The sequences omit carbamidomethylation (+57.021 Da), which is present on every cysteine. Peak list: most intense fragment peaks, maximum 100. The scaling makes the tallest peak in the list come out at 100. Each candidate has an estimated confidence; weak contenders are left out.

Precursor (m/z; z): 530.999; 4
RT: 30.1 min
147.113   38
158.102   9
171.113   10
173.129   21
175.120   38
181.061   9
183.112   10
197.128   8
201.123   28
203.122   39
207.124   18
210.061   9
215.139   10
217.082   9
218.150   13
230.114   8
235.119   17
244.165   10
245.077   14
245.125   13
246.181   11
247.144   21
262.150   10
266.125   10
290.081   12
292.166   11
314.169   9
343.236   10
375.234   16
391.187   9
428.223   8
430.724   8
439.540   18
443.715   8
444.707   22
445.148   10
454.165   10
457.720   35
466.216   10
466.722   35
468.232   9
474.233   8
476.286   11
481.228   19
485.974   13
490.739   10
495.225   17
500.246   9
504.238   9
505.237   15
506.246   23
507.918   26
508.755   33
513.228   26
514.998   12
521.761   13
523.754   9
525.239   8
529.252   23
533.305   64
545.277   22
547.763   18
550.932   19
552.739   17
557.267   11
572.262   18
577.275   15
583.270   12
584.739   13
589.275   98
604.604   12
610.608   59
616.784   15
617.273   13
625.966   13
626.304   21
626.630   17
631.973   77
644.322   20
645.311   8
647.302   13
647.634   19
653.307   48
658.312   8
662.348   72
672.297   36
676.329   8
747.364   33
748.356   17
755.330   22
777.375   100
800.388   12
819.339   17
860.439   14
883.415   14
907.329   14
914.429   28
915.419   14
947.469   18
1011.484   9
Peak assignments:
- 175.120: y1 +R
- 262.150: y2 +S
- 375.234: y3 +L
- 476.286: y4 +T
- 533.305: y5 +G
- 662.348: y6 +E
- 777.375: y7 +D
- 914.429: y8 +H
- 457.720: y8^2
- 1011.484: y9 +P
- 506.246: y9^2
- 529.252: y14^3
- 572.262: y15^3 +E
- 915.419: y16^2 +D
- 610.608: y16^3
- 653.307: y17^3 +K
- 292.166: b2 +YK
- 245.125: y2-NH3
- 645.311: y6-NH3
- 883.415: y16-CH4SO^2
- 514.998: prec-CH4SO^4
- 428.223: internal VRGD
- 500.246: internal DEVR
Shortlist: {"YKDEVRGDM(+15.99)PHDEGTLSR": "99%"}
Modified residues: oxidation on M9 | Explained intensity: 32% | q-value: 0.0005 | From protein: Calponin-like protein OV9M (clik-1, Q23050) | Residues: 269-286 | Species: Caenorhabditis elegans | Observed mass: 2119.967 Da

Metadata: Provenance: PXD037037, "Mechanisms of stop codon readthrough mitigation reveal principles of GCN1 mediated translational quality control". Species listed for the study: Caenorhabditis elegans and Homo sapiens. Proteins were digested with trypsin. Which instrument and fragmentation? Q Exactive HF and HCD.